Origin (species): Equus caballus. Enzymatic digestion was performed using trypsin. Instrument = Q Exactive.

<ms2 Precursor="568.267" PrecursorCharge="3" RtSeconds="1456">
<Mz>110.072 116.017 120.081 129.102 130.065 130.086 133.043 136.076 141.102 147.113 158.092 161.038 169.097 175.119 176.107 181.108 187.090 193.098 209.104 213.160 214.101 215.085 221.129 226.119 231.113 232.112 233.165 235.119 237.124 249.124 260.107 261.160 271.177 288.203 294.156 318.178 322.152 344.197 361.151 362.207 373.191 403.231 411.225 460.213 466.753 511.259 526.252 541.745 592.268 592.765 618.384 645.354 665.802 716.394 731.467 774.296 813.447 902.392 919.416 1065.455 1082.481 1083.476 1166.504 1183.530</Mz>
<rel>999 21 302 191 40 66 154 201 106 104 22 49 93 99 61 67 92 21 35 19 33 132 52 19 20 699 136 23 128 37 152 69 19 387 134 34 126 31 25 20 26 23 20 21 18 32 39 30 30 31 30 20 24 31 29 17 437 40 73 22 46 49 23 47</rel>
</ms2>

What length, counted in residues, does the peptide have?
15 amino acid residues.

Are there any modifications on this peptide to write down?
Yes. Mods: carbamidomethylation on C1 and carbamidomethylation on C9.

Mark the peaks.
{"y(1) +K": 147.113, "y(3) +GN": 318.178, "y(9)": 919.416, "y(9)^2+": 460.213, "y(10) +Y": 1082.481, "y(10)^2+": 541.745, "y(11) +T": 1183.530, "y(11)^2+": 592.268, "y(12)^2+ +F": 665.802, "b(2) +C(cam)V": 260.107, "b(3) +L": 373.191, "y(1)-H2O": 129.102, "y(1)-NH3": 130.086, "y(9)-NH3": 902.392, "y(10)-NH3": 1065.455, "y(11)-NH3": 1166.504, "a(1)": 133.043, "a(2)": 232.112, "int LFT-H2O": 344.197, "int LFT": 362.207, "Imm-F": 120.081, "Imm-Y": 136.076, "y(11)^2+ 13C": 592.765, "y(10) 13C": 1083.476}

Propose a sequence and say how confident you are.
* C(cam)VLFTYGGC(cam)RGNGNK (prob. 0.99)

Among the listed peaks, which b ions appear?
b2 and b3.